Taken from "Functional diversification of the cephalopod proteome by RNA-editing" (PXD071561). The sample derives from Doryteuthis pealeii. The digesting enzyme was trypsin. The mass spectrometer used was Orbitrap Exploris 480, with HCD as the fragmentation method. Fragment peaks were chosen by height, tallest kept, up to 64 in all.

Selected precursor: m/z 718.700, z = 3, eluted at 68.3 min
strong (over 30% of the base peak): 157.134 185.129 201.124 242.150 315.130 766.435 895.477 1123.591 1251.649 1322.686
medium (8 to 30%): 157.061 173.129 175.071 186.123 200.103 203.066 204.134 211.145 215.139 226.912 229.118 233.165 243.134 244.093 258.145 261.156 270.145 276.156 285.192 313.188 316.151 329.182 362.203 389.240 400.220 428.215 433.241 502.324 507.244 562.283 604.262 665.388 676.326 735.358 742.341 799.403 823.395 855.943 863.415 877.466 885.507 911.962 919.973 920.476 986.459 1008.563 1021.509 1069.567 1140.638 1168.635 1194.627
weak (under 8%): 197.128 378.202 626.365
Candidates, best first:
* SDLQLERINVYFNEATGGK: 0.99
Modifications: none
Elemental formula: C94H148N26O32
Monoisotopic mass: 2153.0753 Da
Matched intensity: 25%
Neutral mass: 2153.078 Da
Order not fixed by the main ion series: S1-D2, E6-N9, G18-K19
Identified fragments:
175.07  a2
186.12  y2-18
203.07  b2
204.13  y2
261.16  y3
315.13  int NEA
316.15  b3
362.20  y4
433.24  y5
562.28  y6
676.33  y7
799.40  y14^2
823.40  y8
855.94  y15^2
919.97  y16^2
920.48  y16^2 isotope
986.46  y9
1069.57  b9
1140.64  a10
1168.64  b10